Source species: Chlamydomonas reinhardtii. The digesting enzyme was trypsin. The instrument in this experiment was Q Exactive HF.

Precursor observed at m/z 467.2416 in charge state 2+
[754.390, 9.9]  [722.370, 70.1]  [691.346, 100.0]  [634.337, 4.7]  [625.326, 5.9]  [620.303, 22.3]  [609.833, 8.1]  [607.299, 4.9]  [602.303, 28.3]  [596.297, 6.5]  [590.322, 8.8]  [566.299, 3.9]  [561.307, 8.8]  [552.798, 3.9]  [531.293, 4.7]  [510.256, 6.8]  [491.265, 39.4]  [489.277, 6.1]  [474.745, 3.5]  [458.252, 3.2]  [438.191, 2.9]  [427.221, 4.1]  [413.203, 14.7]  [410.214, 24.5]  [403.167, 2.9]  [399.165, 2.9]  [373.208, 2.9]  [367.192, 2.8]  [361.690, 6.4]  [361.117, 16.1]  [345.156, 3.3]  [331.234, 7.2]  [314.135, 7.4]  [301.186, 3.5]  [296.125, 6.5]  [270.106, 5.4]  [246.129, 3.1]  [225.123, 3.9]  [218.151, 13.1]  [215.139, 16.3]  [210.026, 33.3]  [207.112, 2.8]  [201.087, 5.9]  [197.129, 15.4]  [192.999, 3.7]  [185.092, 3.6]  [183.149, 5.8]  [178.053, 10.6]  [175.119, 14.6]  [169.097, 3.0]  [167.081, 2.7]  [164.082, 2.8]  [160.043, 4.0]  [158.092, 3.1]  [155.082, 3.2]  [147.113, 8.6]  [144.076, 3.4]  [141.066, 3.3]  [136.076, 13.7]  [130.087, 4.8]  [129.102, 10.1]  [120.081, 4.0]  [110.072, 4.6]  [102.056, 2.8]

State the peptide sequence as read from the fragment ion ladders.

Precursor m/z = 467.2416, charge = 2+, neutral mass = 932.469 Da.

Beginning at water plus a proton (19.018), read the y ions from the C-terminus:
y1 147.113: +128.095 = K
y2 218.151: +71.038 = A
y3 331.234: +113.083 = L/I
y4 491.265: +160.031 = C(+57.02)
y5 620.303: +129.038 = E
y6 691.346: +71.043 = A
Last y ion to whole peptide (MH+): 242.13 = a gap that may be E + L/I, or K + N (this step gives no order)

The steps fix {242.13}AEC[Carbamidomethyl]LAK, where a mass stands for residues that they leave open. Read L as L or I.

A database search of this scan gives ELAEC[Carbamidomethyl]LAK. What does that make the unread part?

Gap 242.13 -> EL (242.127)
The peptide's calculated mass is 932.464 Da.

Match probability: 0.90
Annotated peaks:
  691.35 y6
  491.27 y4
  602.30 y5-H2O
  620.30 y5
  215.14 a2
  361.12 internal-AEC[Carbamidomethyl]
  218.15 y2
  129.10 y1-H2O
  147.11 y1
  331.23 y3
  130.09 y1-NH3
  225.12 b2-H2O
  403.17 internal-EC[Carbamidomethyl]L
  102.06 a1